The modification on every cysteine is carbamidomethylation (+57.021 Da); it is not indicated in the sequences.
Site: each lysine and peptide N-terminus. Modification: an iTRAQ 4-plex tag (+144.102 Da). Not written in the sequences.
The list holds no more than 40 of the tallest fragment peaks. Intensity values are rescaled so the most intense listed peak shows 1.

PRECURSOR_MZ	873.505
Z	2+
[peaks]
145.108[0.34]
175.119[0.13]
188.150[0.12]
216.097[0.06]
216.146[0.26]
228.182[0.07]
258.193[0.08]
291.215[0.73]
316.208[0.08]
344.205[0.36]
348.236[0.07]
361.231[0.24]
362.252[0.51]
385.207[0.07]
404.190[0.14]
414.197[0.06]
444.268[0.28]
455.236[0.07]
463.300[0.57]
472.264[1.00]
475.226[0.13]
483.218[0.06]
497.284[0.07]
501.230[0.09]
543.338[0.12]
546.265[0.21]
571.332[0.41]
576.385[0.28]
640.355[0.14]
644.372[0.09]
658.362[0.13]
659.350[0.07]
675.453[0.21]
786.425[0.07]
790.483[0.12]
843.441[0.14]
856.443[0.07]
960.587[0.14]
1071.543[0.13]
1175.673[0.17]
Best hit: AQQVSQGLDVLTAK (very high)
Formula: C70[13C]6H132N20[15N]2O24 | Calculated monoisotopic mass: 1744.9927 Da | Intensity explained: 81% | Bond coverage: 13 of 13 | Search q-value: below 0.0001 | From protein: Vinculin (Vcl, Q64727) | Protein's organism: Mus musculus | Observed mass: 1744.995 Da
Peak identities: y1 at 291.215, y2 at 362.252, y3 at 463.300, y4 at 576.385, y5 at 675.453, y6 at 790.483, y8 at 960.587, y10 at 1175.673, b1 at 216.146, b2 at 344.205, b3 at 472.264, b4 at 571.332, b5 at 658.362, b6 at 786.425, b7 at 843.441, b9 at 1071.543, b3-NH3 at 455.236, b5-H2O at 640.355, a1 at 188.150, a2 at 316.208, a3 at 444.268, a4 at 543.338, int SQ at 216.097, int GLDV at 385.207, int QGLD at 414.197, intact tag at 145.108

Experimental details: Biological source: Mus musculus. Sample details: material: sperm; itraq mix: Cmtm4 knockout and wild type. Protease for the digest: trypsin. The instrument was Q Exactive.